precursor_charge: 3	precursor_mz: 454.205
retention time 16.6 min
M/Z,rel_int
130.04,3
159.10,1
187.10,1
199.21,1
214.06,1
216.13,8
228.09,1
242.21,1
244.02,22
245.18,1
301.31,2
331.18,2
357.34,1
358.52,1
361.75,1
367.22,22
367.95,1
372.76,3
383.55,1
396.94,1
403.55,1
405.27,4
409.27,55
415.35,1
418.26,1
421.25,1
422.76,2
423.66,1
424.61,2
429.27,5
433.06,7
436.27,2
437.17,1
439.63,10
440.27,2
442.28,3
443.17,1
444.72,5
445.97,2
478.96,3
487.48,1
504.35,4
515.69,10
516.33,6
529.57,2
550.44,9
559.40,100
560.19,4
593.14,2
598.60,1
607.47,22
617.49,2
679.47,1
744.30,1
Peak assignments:
216.13  a2
244.02  b2
331.18  b3
367.22  y10-H2O+++
422.76  y7++
515.69  y9++
550.44  y10-H2O++
559.40  y10++
Proposed sequence: GWSGEENFAHAR [99%]
PTMs: none; Chemical formula: C59H81N19O19; Calculated mass: 1359.5956 Da; Intensity explained: 50%; Backbone bonds with an ion: 3 of 11; Protein: Uncharacterized protein (25N14.160, Q586K1); Residues: 671-682; Neutral mass: 1359.593 Da

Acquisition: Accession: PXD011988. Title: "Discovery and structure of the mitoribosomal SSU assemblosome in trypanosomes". Taxonomy: Trypanosoma brucei brucei TREU927. Recorded for this sample: strain: TREU927; material: affinity-purified mitoribosomal small subunit assembly intermediate. Digestion: trypsin. Recorded on LTQ Orbitrap Elite. Low-resolution MS/MS; allow 0.5 m/z on fragment masses.